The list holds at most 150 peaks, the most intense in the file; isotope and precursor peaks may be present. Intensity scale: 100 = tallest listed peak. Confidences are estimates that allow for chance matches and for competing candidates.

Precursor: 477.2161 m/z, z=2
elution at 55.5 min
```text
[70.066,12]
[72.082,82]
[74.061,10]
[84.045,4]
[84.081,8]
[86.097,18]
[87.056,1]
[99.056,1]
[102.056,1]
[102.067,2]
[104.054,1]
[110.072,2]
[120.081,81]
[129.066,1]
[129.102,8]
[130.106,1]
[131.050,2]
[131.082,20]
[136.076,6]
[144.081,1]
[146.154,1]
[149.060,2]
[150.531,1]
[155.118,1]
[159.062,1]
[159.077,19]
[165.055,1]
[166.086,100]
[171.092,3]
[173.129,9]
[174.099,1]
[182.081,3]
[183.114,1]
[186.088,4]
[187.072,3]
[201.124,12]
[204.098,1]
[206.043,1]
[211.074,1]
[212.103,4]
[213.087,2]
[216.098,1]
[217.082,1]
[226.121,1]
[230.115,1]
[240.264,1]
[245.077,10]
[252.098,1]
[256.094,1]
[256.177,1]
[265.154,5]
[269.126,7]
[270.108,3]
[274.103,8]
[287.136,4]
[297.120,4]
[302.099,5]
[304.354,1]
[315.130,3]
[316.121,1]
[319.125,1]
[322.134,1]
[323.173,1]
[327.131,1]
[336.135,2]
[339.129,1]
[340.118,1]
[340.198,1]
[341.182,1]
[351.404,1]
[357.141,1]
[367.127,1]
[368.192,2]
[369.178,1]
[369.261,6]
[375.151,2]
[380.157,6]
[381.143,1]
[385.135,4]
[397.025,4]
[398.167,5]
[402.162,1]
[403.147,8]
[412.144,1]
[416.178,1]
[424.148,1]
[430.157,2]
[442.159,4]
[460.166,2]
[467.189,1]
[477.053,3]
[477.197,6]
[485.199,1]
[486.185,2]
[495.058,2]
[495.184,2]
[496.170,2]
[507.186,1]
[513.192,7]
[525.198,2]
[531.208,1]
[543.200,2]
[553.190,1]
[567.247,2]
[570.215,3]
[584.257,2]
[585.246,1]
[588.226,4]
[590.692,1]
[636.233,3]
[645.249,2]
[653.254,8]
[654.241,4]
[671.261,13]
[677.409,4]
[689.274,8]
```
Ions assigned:
| m/z | ion |
|---|---|
| 166.09 | y1 |
| 72.08 | immonium V |
| 120.08 | immonium F |
| 131.08 | a2 |
| 159.08 | b2 |
| 671.26 | b7-H2O |
| 201.12 | TV internal |
| 245.08 | DE internal |
| 74.06 | immonium T |
| 173.13 | TV-CO internal |
| 274.10 | b3 |
| 403.15 | b4 |
| 689.27 | b7 |
| 269.13 | GQT-H2O internal |
| 302.10 | DEG internal |
| 265.15 | y2 |
| 84.05 | immonium E-H2O |
| 297.12 | EGQ-H2O internal |
| 588.23 | b6 |
| 212.10 | QT-H2O internal |
| 442.16 | b5-H2O |
| 385.14 | b4-H2O |
| 287.14 | GQT internal |
| 186.09 | GQ internal |
| 315.13 | EGQ internal |
| 570.22 | b6-H2O |
| 187.07 | AD internal |
| 430.16 | DEGQ internal |
| 375.15 | a4 |
| 460.17 | b5 |
| 416.18 | EGQT internal |
| 102.06 | immonium E |
| 256.09 | b3-H2O |
| 183.11 | TV-H2O internal |
| 230.12 | QT internal |
| 217.08 | DE-CO internal |
Call: SADEGQTVF 0.99
Modified residues: none; Chemical formula: C40H60N10O17; Calculated mass: 952.4138 Da; Intensity explained: 71%; Cleavages seen: 7 of 8; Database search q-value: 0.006; Protein's organism: Homo sapiens; Precursor neutral mass: 952.418 Da

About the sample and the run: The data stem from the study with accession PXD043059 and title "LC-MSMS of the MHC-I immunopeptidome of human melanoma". The sample comes from Homo sapiens. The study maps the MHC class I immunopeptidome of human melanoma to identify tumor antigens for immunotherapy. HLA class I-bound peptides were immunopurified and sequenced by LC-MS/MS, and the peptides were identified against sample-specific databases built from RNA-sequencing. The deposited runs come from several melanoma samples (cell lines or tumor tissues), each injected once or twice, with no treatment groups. Recorded for this sample: extract: MHC class I immunoprecipitated peptides. These are peptides measured without any protease digest. MS instrument: orbitrap.